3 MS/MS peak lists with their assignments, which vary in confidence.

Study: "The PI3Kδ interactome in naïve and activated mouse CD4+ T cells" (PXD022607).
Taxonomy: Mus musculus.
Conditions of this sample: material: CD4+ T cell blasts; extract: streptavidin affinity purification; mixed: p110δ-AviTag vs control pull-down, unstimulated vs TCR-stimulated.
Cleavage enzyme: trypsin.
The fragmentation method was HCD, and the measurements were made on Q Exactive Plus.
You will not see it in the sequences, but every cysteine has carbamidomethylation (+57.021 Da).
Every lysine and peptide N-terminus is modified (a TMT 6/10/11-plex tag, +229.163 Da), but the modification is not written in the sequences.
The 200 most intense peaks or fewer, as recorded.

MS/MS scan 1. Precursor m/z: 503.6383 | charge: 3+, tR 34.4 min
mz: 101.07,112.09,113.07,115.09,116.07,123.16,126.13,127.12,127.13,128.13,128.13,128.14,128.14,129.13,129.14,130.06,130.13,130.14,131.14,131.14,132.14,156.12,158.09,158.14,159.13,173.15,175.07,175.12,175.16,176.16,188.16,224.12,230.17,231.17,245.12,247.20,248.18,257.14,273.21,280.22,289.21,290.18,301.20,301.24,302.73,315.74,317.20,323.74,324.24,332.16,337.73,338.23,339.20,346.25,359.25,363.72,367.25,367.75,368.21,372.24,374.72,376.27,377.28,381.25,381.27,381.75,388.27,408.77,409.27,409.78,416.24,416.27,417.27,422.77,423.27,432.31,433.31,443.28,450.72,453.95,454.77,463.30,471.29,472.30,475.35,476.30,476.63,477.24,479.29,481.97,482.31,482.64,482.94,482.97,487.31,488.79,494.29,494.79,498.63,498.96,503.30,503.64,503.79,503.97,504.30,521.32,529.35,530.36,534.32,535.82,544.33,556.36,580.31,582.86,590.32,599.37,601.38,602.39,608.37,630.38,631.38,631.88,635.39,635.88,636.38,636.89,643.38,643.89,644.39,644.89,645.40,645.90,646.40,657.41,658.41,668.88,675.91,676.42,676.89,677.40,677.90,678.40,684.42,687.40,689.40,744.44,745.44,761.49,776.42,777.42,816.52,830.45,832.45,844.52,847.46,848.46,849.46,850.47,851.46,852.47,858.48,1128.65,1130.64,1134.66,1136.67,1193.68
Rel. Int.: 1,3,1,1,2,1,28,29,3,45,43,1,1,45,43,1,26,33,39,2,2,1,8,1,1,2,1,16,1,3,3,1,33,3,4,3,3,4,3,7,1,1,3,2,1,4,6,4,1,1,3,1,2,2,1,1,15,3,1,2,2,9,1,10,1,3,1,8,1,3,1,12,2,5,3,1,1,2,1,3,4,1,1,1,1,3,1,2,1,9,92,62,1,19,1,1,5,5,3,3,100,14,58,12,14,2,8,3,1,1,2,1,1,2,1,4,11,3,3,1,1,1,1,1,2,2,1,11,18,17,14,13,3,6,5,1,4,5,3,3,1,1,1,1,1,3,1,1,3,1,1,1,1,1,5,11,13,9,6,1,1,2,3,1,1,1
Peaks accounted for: -
Sequence: no confident match

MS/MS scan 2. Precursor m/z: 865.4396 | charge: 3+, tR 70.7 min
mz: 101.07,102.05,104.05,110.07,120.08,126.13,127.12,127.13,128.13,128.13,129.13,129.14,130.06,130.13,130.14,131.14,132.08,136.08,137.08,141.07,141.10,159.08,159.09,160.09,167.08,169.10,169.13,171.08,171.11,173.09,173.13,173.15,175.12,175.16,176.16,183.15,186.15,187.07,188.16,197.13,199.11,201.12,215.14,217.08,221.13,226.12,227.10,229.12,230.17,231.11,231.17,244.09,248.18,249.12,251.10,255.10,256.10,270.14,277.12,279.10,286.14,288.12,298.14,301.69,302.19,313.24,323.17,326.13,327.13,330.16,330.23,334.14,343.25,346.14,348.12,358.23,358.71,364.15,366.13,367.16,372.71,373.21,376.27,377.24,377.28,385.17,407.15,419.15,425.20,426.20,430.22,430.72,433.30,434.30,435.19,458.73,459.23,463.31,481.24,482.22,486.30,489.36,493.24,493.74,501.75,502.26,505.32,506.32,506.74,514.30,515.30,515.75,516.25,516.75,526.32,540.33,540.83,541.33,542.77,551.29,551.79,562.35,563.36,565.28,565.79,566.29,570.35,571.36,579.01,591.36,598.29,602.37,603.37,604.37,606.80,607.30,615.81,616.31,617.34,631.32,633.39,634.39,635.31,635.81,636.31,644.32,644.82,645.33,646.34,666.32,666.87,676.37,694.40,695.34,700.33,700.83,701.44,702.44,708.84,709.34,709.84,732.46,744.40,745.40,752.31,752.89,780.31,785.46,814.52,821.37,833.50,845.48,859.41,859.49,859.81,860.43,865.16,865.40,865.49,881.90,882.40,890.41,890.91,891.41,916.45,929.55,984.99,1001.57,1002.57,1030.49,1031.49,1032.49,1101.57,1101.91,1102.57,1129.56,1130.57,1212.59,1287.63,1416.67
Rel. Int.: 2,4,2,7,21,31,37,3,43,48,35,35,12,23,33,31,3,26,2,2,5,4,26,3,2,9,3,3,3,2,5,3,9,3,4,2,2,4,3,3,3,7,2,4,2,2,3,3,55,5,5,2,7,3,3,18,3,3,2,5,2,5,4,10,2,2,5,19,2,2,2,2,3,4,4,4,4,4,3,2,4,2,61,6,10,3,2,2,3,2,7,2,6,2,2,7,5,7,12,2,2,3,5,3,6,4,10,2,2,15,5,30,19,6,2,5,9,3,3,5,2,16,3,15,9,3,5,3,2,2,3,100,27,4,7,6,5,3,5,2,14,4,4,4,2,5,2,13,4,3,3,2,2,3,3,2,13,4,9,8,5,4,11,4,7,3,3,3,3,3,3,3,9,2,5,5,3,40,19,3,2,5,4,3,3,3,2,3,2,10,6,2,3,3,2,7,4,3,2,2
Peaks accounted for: -
Sequence: no peptide assigned

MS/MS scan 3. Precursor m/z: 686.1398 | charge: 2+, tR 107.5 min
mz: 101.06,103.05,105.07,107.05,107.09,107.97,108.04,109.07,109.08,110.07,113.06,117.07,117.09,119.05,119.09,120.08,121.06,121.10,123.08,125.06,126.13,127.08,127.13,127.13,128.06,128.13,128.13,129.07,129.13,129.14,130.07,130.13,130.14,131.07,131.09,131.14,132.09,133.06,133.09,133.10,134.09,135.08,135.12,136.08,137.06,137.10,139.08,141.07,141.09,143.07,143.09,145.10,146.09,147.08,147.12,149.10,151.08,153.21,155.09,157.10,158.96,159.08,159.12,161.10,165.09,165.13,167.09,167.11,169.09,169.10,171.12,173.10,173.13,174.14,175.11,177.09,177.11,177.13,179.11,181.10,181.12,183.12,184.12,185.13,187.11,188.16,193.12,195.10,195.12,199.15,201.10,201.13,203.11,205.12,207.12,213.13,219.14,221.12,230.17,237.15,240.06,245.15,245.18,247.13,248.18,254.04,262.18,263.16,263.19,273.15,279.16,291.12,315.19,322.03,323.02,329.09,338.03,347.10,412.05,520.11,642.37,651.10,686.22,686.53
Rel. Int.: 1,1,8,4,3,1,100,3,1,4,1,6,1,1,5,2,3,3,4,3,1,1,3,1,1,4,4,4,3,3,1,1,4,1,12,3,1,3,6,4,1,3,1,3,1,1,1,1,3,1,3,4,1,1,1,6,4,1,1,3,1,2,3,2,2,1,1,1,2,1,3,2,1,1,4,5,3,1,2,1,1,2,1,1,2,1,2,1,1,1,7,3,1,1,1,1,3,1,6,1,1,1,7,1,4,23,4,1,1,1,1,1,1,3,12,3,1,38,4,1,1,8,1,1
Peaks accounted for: -
Sequence: unknown